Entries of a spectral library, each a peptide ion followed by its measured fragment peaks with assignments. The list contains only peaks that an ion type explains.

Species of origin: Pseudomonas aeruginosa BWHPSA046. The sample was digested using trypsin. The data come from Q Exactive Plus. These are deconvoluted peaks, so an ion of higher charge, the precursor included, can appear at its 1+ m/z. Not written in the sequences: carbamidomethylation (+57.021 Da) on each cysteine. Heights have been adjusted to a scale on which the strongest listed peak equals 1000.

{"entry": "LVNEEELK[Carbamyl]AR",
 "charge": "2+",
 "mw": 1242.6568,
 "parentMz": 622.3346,
 "ms2": [[1031.509,574,"y8+"],[1014.487,315,"y8-NH3+"],[917.463,102,"y7+"],[788.423,470,"y6+"],[771.398,135,"y6-NH3+"],[659.380,290,"y5+"],[613.323,62,"p-H2O++"],[530.341,168,"y4+"],[417.257,129,"y3+"],[246.157,195,"y2+"],[244.094,217,"internal-NE"],[226.082,82,"internal-NE-H2O"],[216.097,109,"internal-NE-CO"],[213.160,401,"b2+"],[185.164,1000,"a2+"],[175.119,481,"y1+"],[102.055,67,"E immonium"],[87.056,44,"N immonium"],[86.097,685,"L/I immonium"]]}
Reliability: 90%

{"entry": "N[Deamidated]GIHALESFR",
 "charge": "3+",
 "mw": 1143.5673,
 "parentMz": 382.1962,
 "ms2": [[1029.551,401,"y9+"],[859.440,947,"y7+"],[722.381,554,"y6+"],[651.341,389,"y5+"],[607.323,156,"b6+"],[579.323,328,"a6+"],[538.261,656,"y4+"],[520.252,384,"y4-H2O+"],[494.235,340,"b5+"],[476.225,121,"b5-H2O+"],[423.198,157,"b4+"],[421.219,112,"y7-H2O++"],[409.218,935,"y3+"],[405.192,71,"b4-H2O+"],[379.207,144,"internal-GIHA"],[322.187,293,"y2+"],[308.171,174,"internal-GIH"],[251.150,128,"internal-IH"],[223.155,50,"internal-IH-CO"],[212.103,118,"b4++"],[209.103,129,"internal-HA"],[181.108,60,"internal-HA-CO"],[175.118,551,"y1+"],[173.057,49,"b2+"],[158.093,54,"y1-NH3+"],[145.061,156,"a2+"],[120.081,531,"F immonium"],[112.087,67,"R-NH3 immonium"],[110.071,468,"H immonium"],[102.055,305,"E immonium"],[86.097,1000,"L/I immonium"],[84.045,243,"E-H2O immonium"]]}
Reliability: 95%